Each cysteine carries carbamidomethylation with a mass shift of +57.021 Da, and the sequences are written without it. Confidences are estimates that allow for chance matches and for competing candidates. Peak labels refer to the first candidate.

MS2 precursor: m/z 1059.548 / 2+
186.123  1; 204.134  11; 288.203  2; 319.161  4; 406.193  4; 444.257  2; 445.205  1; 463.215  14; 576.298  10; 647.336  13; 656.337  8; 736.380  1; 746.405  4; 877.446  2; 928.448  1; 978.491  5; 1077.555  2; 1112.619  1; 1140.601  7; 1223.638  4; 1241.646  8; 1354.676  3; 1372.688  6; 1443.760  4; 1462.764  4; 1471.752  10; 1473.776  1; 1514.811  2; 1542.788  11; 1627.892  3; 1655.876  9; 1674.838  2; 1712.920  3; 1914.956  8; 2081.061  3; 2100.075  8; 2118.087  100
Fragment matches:
y2 +GK 204.13
y3 +D 319.16
y4 +S 406.19
y5 +G 463.22
y6 +L 576.30
y7 +A 647.34
y8 +V 746.41
y9 +M 877.45
y10 +T 978.49
y11 +V 1077.56
y15 1462.76
y17 +PD 1674.84
b4 444.26
b6 +PD 656.34
b9 +SAN 928.45
b11 +LV 1140.60
b12 +T 1241.65
b13 +M 1372.69
b14 +V 1471.75
b14 2+ 736.38
b15 +A 1542.79
b16 +L 1655.88
b19 +GSD 1914.96
y2-H2O 186.12
y5-H2O 445.21
b12-H2O 1223.64
b13-H2O 1354.68
a14 1443.76
a16 1627.89
parent 2118.09
Candidate peptides:
  LSSRPDSANLVTMVALGSDGK: 99%
Modified residues: none
Elemental formula: C88H152N26O32S
Monoisotopic mass: 2117.0787 Da
Bond coverage: 13 of 20
Protein's organism: Nitrososphaera viennensis
Residues whose order the peaks leave open: L1-R4, P5-D6, S7-N9, G20-K21

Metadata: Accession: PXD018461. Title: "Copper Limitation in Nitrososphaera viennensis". Biological source: Nitrososphaera viennensis EN76. Recorded for this sample: strain: EN76; material: cells; treatment: copper limitation (TETA chelator); time: 13 days; extract: TRIzol protein extract. Digestion: trypsin. The measurements were made on Q Exactive Plus. Charge deconvolution was applied to those fragments whose charge was readable.